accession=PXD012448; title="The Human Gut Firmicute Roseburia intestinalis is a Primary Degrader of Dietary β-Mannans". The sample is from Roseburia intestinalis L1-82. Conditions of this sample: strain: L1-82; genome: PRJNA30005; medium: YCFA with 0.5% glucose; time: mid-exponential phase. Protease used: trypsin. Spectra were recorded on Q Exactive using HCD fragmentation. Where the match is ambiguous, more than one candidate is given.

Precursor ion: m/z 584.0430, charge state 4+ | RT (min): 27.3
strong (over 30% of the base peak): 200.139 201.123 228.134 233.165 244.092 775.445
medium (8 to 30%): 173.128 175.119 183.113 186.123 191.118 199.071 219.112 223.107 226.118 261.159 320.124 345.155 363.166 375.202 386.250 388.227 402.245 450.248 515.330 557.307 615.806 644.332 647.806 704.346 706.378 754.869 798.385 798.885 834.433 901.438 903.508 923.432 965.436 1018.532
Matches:
#1 [Carbamidomethyl]-VAFLSYSTLGSGKGEDVDKM[Oxidation]R | moderate, 65%
#2 something unlisted | very low, 35%
Precursor neutral mass: 2332.143 Da
Interpreted peaks: 175.119 y1 | 200.139 a2 | 228.134 b2 | 375.202 b3 | 386.250 y3-CH4SO | 450.248 y3 | 557.307 b5-H2O | 615.806 y12-CH4SO²⁺ | 647.806 y12²⁺ | 704.346 y13²⁺ | 754.869 y14²⁺ | 798.385 y15²⁺ | 798.885 y15²⁺ 13C | 901.438 y8-CH4SO | 923.432 y17²⁺ | 965.436 y8